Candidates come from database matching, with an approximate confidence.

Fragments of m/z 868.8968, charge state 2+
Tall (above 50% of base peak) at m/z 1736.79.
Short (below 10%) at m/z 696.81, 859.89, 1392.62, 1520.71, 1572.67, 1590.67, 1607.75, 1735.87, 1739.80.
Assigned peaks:
y12	1392.62
y12(2+)	696.81
y13 +K	1520.71
y14 +S	1607.75
b14	1590.67
b14-18	1572.67
precursor-18(2+)	859.89
precursor	1736.79
Leading candidate: ESKPPDSSKDEC[+57.0215]MVK (prob. 90%)
Modified residues: carbamidomethylation on C12
Molecular formula: C70H117N19O28S2
Calculated mass: 1735.7757 Da
Bond coverage: 4 of 14
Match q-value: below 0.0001
From protein: Serotransferrin (TF, Q29443)
Species: Bos taurus
Observed mass: 1735.779 Da
Residues whose order the peaks leave open: P4-V14

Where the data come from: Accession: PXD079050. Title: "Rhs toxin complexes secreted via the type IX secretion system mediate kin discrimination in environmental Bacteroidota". Species of origin: Chryseobacterium nematophagum. Digestion enzyme: trypsin. Acquisition instrument: timsTOF HT.